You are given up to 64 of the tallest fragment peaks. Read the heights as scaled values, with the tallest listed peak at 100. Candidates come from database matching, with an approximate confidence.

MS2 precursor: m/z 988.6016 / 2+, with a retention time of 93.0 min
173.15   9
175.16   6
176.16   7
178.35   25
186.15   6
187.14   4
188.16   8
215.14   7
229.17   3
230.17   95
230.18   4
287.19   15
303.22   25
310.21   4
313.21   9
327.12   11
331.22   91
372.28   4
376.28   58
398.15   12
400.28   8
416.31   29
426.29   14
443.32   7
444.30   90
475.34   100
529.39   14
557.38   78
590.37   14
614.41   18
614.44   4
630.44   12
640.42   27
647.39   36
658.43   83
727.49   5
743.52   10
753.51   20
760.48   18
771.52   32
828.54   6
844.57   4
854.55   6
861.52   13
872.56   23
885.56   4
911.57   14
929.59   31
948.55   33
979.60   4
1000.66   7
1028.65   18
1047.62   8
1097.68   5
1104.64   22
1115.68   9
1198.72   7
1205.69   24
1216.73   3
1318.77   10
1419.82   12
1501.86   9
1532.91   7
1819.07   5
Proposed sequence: [TMT6plex]-TILTLTGVSTLGDVK[TMT6plex] [0.99]
PTMs: a TMT 6/10/11-plex tag on the N-terminus and a TMT 6/10/11-plex tag on K15; Calculated monoisotopic mass: 1975.1971 Da; Precursor error: -4.3 ppm; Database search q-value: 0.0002; Protein match: Glycerol-3-phosphate phosphatase (PGP, A6NDG6); Residues: 276-290; Taxon: Homo sapiens; Measured neutral mass: 1975.189 Da; Order not shown by the fragments: none
Peak assignments: 376.28 -> y1 +K[TMT6plex] | 475.34 -> y2 +V | 590.37 -> y3 +D | 647.39 -> y4 +G | 760.48 -> y5 +L | 861.52 -> y6 +T | 948.55 -> y7 +S | 1047.62 -> y8 +V | 1104.64 -> y9 +G | 1205.69 -> y10 +T | 1318.77 -> y11 +L | 1419.82 -> y12 +T | 1532.91 -> y13 +L | 331.22 -> b1 +[TMT6plex]-T | 444.30 -> b2 +I | 557.38 -> b3 +L | 658.43 -> b4 +T | 771.52 -> b5 +L | 872.56 -> b6 +T | 929.59 -> b7 +G | 1028.65 -> b8 +V | 1115.68 -> b9 +S | 1216.73 -> b10 +T | 1501.86 -> b13 +LGD | 426.29 -> b2-H2O | 640.42 -> b4-H2O | 753.51 -> b5-H2O | 854.55 -> b6-H2O | 911.57 -> b7-H2O | 1097.68 -> b9-H2O | 1198.72 -> b10-H2O | 303.22 -> a1 | 416.31 -> a2 | 529.39 -> a3 | 630.44 -> a4 | 743.52 -> a5 | 844.57 -> a6 | 1000.66 -> a8 | 979.60 -> parent-H2O++ | 187.14 -> int(LT-CO) | 215.14 -> int(LT) | 230.17 -> cleaved tag

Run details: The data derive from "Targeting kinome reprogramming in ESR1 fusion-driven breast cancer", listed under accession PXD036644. Species listed for the study: Homo sapiens and Mus musculus. Sample conditions: material: patient-derived xenograft tumor; clinical group: ER-positive breast cancer; fraction: 05. Cleaved with trypsin. Spectra from LTQ Orbitrap, fragmentation method HCD.